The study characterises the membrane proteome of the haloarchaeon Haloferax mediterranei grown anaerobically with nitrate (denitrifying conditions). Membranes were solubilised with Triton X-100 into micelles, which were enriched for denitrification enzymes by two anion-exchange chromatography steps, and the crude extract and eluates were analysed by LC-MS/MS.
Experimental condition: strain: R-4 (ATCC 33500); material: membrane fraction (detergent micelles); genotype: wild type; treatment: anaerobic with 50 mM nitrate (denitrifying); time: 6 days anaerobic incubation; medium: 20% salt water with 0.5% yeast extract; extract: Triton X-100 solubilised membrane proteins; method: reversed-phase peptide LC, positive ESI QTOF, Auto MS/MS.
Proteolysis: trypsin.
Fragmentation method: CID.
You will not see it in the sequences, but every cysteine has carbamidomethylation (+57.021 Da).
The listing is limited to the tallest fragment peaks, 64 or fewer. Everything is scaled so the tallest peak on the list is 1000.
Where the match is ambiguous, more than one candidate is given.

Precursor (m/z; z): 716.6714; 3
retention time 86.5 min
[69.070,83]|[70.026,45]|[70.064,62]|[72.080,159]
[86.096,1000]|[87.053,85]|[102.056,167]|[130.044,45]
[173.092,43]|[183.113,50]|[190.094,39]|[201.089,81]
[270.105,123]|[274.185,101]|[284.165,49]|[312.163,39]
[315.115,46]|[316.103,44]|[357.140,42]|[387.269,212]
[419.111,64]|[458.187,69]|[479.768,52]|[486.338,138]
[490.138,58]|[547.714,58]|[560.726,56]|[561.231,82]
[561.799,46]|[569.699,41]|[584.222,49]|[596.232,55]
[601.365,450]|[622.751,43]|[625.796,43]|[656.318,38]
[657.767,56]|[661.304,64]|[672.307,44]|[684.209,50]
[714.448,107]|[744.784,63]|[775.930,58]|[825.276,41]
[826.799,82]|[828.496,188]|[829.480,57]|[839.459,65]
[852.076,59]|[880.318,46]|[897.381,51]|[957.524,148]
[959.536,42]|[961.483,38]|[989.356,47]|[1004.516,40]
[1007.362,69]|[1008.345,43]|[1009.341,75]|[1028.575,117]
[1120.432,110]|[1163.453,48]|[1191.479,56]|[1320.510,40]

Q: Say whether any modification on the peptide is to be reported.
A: No, none to report.

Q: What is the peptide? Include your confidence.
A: {"VGADDMSSDEIAENIDVIVR": 0.99}

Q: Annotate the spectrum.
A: 274.185 y2 | 387.269 y3 | 486.338 y4 | 601.365 y5 | 714.448 y6 | 828.496 y7 | 957.524 y8 | 1028.575 y9 | 458.187 b5 | 1007.362 b10 | 1120.432 b11 | 1191.479 b12 | 1320.510 b13 | 989.356 b10-H2O | 72.080 immonium V | 86.096 immonium L/I | 102.056 immonium E

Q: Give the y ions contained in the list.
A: y2, y3, y4, y5, y6, y7, y8 and y9.

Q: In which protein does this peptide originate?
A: Large ribosomal subunit protein uL1 (rpl1P, I3R885), residues 163 to 182.

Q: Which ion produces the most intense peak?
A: The annotation at m/z 86.096 is immonium L/I, which stands for the immonium ion of leucine or isoleucine.